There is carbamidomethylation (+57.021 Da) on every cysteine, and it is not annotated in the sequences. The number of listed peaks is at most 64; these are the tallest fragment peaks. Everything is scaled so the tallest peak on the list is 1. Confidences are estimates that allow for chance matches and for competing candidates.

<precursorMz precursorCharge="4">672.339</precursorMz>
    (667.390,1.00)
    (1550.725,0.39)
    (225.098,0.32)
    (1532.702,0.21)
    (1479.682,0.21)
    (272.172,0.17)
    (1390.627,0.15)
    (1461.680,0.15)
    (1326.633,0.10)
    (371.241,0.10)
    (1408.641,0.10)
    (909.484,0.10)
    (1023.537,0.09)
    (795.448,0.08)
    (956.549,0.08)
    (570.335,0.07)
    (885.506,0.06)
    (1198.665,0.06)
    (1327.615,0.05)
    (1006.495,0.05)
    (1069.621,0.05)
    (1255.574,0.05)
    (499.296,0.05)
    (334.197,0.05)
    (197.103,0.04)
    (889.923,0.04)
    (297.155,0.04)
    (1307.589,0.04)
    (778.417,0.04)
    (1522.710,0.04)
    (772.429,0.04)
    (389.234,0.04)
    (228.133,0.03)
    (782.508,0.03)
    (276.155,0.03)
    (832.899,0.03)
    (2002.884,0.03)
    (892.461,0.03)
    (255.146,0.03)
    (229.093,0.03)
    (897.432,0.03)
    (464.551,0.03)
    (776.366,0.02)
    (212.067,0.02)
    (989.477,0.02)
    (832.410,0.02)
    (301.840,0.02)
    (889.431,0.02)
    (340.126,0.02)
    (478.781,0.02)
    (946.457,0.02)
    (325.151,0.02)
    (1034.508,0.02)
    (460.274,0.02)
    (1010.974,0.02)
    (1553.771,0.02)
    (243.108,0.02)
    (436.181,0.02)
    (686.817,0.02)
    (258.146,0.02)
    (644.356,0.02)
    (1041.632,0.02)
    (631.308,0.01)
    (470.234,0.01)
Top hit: HSPTATRPSAN[Deamidated]GETAALNNQPAQVPR, 0.65; else another sequence or form, 0.35
Peak assignments: 197.103 [a2]; 225.098 [b2]; 228.133 [LN internal]; 229.093 [NN internal]; 243.108 [NQ internal]; 255.146 [y2-NH3]; 272.172 [y2]; 297.155 [QPA internal]; 334.197 [y6²⁺]; 371.241 [y3]; 470.234 [LNNQ internal]; 499.296 [y4]; 570.335 [y5]; 631.308 [b19³⁺]; 667.390 [y6]; 778.417 [y7-NH3]; 795.448 [y7]; 832.410 [b17²⁺]; 889.431 [b18²⁺]; 892.461 [y8-NH3]; 909.484 [y8]; 946.457 [b19²⁺]; 989.477 [b10-NH3]; 1006.495 [b10]; 1023.537 [y9]; 1307.589 [b13]; 1390.627 [b14-H2O]; 1408.641 [b14]; 1461.680 [b15-H2O]; 1479.682 [b15]; 1532.702 [b16-H2O]; 1550.725 [b16]; 2002.884 [b20-NH3]

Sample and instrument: Organism: Sordaria macrospora. Experimental condition: strain: R19027 (wild type); genotype: wild type; genome: PRJNA391581; material: mycelium; time: 7 days; medium: BMM liquid medium; method: trypsin digestion, pH 8. Proteins were subjected to digestion with trypsin.